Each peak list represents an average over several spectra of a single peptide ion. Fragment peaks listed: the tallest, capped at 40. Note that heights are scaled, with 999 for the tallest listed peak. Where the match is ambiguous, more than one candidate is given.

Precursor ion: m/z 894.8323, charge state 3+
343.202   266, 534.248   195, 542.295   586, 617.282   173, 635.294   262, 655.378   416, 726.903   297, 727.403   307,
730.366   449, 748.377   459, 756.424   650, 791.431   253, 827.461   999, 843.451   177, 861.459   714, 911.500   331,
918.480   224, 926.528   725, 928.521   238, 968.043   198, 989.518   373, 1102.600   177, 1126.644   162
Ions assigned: [(343.202, "y3+"), (542.295, "y5+"), (655.378, "y6+"), (756.424, "y7+"), (827.461, "y8+"), (926.528, "y9+"), (1126.644, "y11+"), (726.903, "y15++"), (911.500, "y19++"), (968.043, "y20++"), (534.248, "b5+"), (635.294, "b6+"), (748.377, "b7+"), (861.459, "b8+"), (918.480, "b9+"), (989.518, "b10+"), (1102.600, "b11+"), (617.282, "b6-H2O+"), (730.366, "b7-H2O+"), (843.451, "b8-H2O+"), (727.403, "y15++ M+1")]
Leading candidate: AEVYATLLGALQGPATSLVATLQAPAR
Probability: 99%
Mods: none
Molecular formula: C120H200N32O37
Intensity explained: 94%
Bonds covered: 15 of 26
Residues whose order the peaks leave open: A1-A5, G13-T16, S17-L18, Q23-A24, P25-R27

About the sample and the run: Derived from Zea mays. The technique used to fragment the peptides was CID.